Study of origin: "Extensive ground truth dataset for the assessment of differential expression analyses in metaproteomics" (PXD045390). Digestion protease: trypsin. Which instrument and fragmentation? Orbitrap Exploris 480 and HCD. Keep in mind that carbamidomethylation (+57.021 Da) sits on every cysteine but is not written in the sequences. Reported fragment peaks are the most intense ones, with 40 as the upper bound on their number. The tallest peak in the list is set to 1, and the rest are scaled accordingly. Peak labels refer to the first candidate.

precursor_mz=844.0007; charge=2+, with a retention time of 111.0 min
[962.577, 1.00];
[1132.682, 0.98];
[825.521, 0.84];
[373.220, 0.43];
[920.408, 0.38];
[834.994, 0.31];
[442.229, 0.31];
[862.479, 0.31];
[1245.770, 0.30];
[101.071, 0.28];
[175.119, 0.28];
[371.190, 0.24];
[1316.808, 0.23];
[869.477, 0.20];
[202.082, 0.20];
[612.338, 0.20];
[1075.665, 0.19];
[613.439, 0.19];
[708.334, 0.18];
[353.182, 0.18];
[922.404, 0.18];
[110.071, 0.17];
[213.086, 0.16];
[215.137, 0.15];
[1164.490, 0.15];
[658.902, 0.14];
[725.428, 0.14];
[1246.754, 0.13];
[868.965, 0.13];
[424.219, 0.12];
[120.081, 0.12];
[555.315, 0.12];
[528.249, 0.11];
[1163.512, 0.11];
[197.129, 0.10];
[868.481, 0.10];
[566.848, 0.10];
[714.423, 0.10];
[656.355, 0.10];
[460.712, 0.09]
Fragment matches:
  101.071 imm(Q)
  110.071 imm(H)
  175.119 y1+
  213.086 int(PD)
  215.137 a2+
  353.182 b3-H2O+
  371.190 b3+
  424.219 b4-H2O+
  442.229 b4+
  555.315 b5+
  566.848 y10++
  612.338 b6+
  613.439 y5+
  658.902 y12++
  714.423 y13-NH3++
  725.428 b7+
  825.521 y7+
  834.994 precursor-H2O++
  862.479 b8+
  962.577 y8+
  1075.665 y9+
  1132.682 y10+
  1245.770 y11+
  1316.808 y12+
Proposed sequence: ELQALGIHPDILLVR (confidence 0.99)
Elemental formula: C77H131N21O21
Calculated mass: 1685.9828 Da
Mass error: +2.4 ppm
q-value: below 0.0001
Neutral mass: 1685.987 Da
Order not fixed by the main ion series: E1-Q3, P9-D10, I11-V14